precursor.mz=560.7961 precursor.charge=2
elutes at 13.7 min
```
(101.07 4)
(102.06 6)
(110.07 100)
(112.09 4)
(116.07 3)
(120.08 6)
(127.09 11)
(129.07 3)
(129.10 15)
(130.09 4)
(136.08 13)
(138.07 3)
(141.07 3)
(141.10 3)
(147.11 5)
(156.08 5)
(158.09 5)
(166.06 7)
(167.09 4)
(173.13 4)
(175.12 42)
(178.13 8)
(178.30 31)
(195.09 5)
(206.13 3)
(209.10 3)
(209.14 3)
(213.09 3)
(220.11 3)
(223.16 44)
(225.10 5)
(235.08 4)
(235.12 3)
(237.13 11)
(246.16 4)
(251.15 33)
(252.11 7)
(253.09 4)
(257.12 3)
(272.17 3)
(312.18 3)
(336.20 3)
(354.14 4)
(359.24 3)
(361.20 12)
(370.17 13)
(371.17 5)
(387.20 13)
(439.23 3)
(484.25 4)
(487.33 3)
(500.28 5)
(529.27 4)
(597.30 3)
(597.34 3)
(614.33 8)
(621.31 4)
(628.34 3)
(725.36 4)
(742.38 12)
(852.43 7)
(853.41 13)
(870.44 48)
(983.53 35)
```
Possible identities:
1) HLQQNIPDR | confident
Mods: none; Mass error: -0.8 ppm; Cleavages seen: 7 of 8; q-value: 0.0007; Protein match: Basement membrane-specific heparan sulfate proteoglycan core protein (O3P69_003490, A0AAW0UMJ9); Protein's organism: Scylla paramamosain; Observed mass: 1119.578 Da
Annotated peaks:
110.07	H immonium
870.44	y7
223.16	a2
175.12	y1
983.53	y8
251.15	b2
853.41	y7-NH3
387.20	y3
370.17	y3-NH3
742.38	y6
361.20	b3-H2O
614.33	y5
852.43	y7-H2O
158.09	y1-NH3
500.28	y4
371.17	int. QQN
725.36	y6-NH3
484.25	int. LQQN
101.07	Q immonium
621.31	b5
112.09	R-NH3 immonium
257.12	int. QQ
597.30	y5-NH3
213.09	int. PD

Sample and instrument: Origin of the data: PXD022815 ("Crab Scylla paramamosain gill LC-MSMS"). Source species: Scylla paramamosain. Enzyme used for proteolysis: trypsin. Precursors were fragmented using HCD; instrument: Orbitrap Fusion Lumos.